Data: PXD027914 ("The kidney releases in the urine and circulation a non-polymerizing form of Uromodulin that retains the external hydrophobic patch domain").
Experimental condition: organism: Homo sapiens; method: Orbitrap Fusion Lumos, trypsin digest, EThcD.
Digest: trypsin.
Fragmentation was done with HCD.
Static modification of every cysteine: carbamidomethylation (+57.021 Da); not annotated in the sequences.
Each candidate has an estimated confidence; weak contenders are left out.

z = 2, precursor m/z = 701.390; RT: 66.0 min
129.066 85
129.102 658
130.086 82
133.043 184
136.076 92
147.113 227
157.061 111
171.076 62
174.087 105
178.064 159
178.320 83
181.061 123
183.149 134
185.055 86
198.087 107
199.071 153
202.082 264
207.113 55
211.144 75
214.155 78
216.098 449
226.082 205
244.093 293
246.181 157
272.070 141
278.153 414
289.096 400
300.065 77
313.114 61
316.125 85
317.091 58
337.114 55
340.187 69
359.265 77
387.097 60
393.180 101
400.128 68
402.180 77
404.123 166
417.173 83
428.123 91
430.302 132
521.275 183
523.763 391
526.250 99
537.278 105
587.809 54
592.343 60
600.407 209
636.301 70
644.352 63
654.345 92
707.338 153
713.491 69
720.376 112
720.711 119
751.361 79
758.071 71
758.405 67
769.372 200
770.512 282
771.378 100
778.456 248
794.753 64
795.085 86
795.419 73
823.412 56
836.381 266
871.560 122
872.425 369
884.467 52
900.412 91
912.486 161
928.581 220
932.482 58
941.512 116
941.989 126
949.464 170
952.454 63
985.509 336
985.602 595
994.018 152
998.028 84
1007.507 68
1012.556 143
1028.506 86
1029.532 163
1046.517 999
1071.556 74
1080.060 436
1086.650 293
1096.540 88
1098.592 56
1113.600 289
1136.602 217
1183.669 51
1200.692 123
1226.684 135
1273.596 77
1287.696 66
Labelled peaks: 147.11 y1 +K, 246.18 y2 +V, 359.27 y3 +I, 430.30 y4 +A, 600.41 y6 +GL, 713.49 y7 +L, 770.51 y8 +G, 871.56 y9 +T, 928.58 y10 +G, 985.60 y11 +G, 1086.65 y12 +T, 1200.69 y13 +N, 202.08 b2 +NS, 316.13 b3 +N, 417.17 b4 +T, 129.10 y1-H2O, 130.09 y1-NH3, 1183.67 y13-NH3, 592.34 y13-NH3^2, 185.06 b2-NH3, 174.09 a2, 198.09 internal TGG-H2O, 216.10 internal TGG
Match: NSNTGGTGLGLAIVK [99%]
Elemental formula: C59H104N18O21; Calculated monoisotopic mass: 1400.7623 Da; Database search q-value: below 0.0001; Measured neutral mass: 1400.765 Da; Residues the ladder does not order: N1-S2, G10-L11